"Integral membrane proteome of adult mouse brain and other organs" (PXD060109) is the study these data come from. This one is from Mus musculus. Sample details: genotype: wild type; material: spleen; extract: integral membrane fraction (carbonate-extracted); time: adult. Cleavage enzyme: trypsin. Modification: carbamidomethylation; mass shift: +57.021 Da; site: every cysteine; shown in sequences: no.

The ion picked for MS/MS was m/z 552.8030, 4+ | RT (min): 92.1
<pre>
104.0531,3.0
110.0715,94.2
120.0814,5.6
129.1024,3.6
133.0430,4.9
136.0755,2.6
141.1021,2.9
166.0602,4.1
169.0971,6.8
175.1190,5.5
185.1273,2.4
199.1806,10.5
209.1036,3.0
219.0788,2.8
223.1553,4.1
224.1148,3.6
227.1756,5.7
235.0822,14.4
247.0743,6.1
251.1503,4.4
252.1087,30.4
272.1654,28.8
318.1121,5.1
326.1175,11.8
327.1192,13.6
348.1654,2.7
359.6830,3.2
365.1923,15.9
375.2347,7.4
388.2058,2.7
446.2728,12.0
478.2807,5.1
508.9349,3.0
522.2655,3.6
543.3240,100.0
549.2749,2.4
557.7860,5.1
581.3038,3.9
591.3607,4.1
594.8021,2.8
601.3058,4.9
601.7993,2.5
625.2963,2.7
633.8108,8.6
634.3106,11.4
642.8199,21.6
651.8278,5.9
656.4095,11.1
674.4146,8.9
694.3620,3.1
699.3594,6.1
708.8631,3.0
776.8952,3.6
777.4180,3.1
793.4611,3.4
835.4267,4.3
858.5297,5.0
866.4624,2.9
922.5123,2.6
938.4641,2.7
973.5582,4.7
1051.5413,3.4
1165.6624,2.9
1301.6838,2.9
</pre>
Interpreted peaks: imm(H) 110.0715 | internal-PA-CO 141.1021 | internal-PA 169.0971 | y1 175.1190 | internal-IL-CO 199.1806 | internal-AH 209.1036 | internal-HI-CO 223.1553 | a2 224.1148 | internal-IL 227.1756 | b2-NH3 235.0822 | internal-HI 251.1503 | b2 252.1087 | y5(2+) 272.1654 | b3-NH3 348.1654 | b3 365.1923 | y3 375.2347 | y4 446.2728 | b4 478.2807 | b9(2+) 522.2655 | y5 543.3240 | b10-NH3(2+) 549.2749 | b10(2+) 557.7860 | b5 591.3607 | b11(2+) 601.3058 | b12-H2O(2+) 642.8199 | b12(2+) 651.8278 | y6 656.4095 | b13-H2O(2+) 699.3594 | b14(2+) 776.8952 | y7 793.4611 | b7 835.4267 | y17(2+) 922.5123 | y11 1165.6624
Putative IDs:
1. NHILLEDAHASTLHLPAVTR, high
Modifications: none
Precursor mass error: +0.8 ppm
Backbone bonds with an ion: 15 of 19
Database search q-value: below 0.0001
Residues whose order the peaks leave open: N1-H2, E6-D7, A8-H9, V18-T19